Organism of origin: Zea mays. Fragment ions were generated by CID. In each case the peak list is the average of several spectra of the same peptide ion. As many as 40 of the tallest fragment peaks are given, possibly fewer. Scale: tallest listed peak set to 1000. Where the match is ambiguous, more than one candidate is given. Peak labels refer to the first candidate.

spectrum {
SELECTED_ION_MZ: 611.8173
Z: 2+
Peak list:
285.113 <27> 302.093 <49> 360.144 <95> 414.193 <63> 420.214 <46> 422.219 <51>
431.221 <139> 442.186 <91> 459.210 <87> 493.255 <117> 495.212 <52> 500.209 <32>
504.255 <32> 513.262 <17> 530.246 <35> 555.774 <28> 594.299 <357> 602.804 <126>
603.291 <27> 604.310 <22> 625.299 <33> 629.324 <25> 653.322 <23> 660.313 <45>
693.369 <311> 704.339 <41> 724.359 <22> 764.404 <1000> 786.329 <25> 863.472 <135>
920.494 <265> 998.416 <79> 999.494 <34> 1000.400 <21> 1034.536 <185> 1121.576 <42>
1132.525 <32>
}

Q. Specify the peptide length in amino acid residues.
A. Residues: 13.

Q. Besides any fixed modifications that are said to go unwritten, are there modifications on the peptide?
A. No modifications to list.

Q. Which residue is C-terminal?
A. Residue: lysine (K).

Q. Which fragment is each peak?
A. {"y4": 422.22, "y5 +A": 493.26, "y6 +T": 594.30, "y7 +V": 693.37, "y8 +A": 764.40, "y9 +V": 863.47, "y10 +G": 920.49, "y11 +N": 1034.54, "y12 +S": 1121.58, "b4": 360.14, "b5 +V": 459.21, "b6 +A": 530.25, "b7 +V": 629.32, "b3-H2O": 285.11, "b5-NH3": 442.19, "a5": 431.22, "precursor-H2O^2+": 602.80, "precursor-NH3^2+": 603.29}

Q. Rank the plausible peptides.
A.
1. TSNGVAVTASSTK | 99%